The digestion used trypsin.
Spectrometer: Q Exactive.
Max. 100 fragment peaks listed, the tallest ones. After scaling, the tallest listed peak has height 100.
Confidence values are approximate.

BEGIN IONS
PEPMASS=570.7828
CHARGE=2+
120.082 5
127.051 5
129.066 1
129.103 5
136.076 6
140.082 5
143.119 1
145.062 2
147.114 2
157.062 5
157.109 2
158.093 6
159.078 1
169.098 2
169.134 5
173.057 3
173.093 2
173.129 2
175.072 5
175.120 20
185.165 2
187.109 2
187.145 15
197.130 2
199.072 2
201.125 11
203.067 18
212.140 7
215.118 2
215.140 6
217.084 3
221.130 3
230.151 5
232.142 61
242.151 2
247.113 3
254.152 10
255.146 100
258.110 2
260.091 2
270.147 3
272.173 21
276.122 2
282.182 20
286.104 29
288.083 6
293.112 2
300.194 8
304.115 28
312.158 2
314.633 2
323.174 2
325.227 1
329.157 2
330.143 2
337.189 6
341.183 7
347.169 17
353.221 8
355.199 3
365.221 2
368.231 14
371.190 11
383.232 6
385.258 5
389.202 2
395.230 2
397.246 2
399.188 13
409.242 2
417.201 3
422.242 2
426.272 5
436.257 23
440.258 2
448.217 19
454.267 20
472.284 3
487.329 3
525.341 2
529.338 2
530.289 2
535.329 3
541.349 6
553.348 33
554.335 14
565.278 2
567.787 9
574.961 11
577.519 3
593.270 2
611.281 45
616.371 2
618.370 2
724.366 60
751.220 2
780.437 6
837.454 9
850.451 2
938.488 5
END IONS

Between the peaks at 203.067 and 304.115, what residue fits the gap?
For a gap of 101.048, the match is threonine (T), with residue mass 101.048.

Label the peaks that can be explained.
{"175.120": "y1+", "232.142": "y2+", "347.169": "y3+", "448.217": "y4+", "611.281": "y5+", "724.366": "y6+", "837.454": "y7+", "203.067": "b2+", "304.115": "b3+", "417.201": "b4+", "530.289": "b5+", "157.109": "y1-H2O+", "158.093": "y1-NH3+", "215.118": "y2-NH3+", "329.157": "y3-H2O+", "330.143": "y3-NH3+", "593.270": "y5-H2O+", "286.104": "b3-H2O+", "399.188": "b4-H2O+", "175.072": "a2+", "276.122": "a3+", "389.202": "a4+", "145.062": "int. N[Deamidated]G-CO", "173.057": "int. N[Deamidated]G", "187.145": "int. TI-CO", "197.130": "int. TI-H2O", "199.072": "int. DT-H2O", "215.140": "int. TI", "217.084": "int. DT", "136.076": "Y immonium"}

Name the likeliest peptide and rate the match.
SDTILYTN[Deamidated]GR, probability 99%